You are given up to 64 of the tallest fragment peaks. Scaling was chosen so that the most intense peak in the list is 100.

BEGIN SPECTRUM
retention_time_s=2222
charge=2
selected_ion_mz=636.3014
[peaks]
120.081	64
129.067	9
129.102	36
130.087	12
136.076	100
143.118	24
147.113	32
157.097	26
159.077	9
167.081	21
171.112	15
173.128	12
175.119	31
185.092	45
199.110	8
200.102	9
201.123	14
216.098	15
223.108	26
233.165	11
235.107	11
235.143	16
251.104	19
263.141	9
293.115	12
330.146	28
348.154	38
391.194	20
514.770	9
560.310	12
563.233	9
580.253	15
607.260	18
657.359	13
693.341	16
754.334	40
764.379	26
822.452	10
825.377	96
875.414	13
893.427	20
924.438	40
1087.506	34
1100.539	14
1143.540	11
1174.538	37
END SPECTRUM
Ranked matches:
1. PSYVAFTDSER (0.99)
Modifications: none | Formula: C56H82N14O20 | Theoretical neutral mass: 1270.5830 Da | Matched intensity: 67% | Backbone bonds with an ion: 8 of 10 | Measured neutral mass: 1270.588 Da
Interpreted peaks: [(120.081, "F immonium"), (136.076, "Y immonium"), (143.118, "internal-VA-28"), (157.097, "a2"), (167.081, "b2-18"), (171.112, "internal-VA"), (175.119, "y1"), (185.092, "b2"), (223.108, "internal-SY-28"), (235.143, "internal-YV-28"), (251.104, "internal-SY"), (263.141, "internal-YV"), (330.146, "b3-18"), (348.154, "b3"), (391.194, "y3"), (607.260, "y5"), (754.334, "y6"), (825.377, "y7"), (924.438, "y8"), (1087.506, "y9"), (1174.538, "y10")]

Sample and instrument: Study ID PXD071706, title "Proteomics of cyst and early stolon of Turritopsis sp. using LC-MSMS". Sample conditions: organism: Turritopsis sp; material: early stolon; treatment: mechanical injury. Protease for the digest: trypsin. The instrument was LTQ Orbitrap, and the fragmentation method was HCD.